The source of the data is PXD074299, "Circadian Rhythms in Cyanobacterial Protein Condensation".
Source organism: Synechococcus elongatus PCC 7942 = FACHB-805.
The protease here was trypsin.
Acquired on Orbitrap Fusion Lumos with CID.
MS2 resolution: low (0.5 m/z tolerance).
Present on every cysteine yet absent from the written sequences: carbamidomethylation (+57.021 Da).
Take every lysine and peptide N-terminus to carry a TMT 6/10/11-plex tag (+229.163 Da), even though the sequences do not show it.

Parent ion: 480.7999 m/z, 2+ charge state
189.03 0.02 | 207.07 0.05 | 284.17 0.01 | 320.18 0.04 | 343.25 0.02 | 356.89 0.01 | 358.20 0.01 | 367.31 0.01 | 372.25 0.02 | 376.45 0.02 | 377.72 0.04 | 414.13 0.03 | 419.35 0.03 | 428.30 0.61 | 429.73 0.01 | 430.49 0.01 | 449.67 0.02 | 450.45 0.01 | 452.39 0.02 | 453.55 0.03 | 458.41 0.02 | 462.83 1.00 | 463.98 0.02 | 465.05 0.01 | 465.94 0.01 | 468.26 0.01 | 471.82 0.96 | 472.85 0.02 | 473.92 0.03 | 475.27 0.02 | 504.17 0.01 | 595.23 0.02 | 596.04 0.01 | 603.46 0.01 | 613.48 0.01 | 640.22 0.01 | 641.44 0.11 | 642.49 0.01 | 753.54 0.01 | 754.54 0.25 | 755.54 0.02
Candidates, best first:
  QLGLLTS - 85%
  anything else - 15%
Elemental formula: C40[13C]4H78N9[15N]O13; Monoisotopic mass: 959.5854 Da; Error: -0.2 ppm; Bond coverage: 2 of 6; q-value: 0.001
Fragment ions: y2+ 207.07, y3+ 320.18, b4+ 641.44, b5+ 754.54, parent-H2O++ 471.82, b4+ iso1 642.49, b5+ iso1 755.54